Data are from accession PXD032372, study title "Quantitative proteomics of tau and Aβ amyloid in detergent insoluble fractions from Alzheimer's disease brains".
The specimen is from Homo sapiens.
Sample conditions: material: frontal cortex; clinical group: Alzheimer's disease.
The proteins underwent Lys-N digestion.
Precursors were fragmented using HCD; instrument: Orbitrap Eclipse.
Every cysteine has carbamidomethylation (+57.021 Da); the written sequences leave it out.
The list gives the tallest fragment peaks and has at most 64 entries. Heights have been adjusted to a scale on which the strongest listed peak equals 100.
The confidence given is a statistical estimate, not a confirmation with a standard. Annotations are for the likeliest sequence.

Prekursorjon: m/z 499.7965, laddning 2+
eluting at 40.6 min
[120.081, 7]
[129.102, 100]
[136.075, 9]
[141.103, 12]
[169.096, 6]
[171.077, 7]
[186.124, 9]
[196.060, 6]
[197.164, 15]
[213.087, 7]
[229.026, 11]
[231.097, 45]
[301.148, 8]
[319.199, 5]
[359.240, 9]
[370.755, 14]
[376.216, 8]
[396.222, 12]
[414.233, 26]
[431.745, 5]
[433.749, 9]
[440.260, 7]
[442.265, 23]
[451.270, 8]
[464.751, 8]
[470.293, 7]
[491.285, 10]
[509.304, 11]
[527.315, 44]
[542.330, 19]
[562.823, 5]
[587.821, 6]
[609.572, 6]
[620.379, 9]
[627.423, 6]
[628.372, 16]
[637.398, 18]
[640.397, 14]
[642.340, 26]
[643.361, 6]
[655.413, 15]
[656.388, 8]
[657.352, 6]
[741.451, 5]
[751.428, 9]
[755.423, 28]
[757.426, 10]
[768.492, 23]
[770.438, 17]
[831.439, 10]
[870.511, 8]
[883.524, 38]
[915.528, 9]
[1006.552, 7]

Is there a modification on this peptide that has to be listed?
No, none.

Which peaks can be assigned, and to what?
231.097 -> y2 | 883.524 -> b8 | 414.233 -> b4 | 768.492 -> b7 | 442.265 -> b8^2 | 542.330 -> b5 | 637.398 -> b6-H2O | 655.413 -> b6 | 396.222 -> b4-H2O | 491.285 -> parent-NH3^2 | 433.749 -> b8-NH3^2 | 301.148 -> internal DGK | 213.087 -> y2-H2O | 627.423 -> a6

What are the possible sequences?
#1 KLDGKLIDP - 98%

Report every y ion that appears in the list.
y2.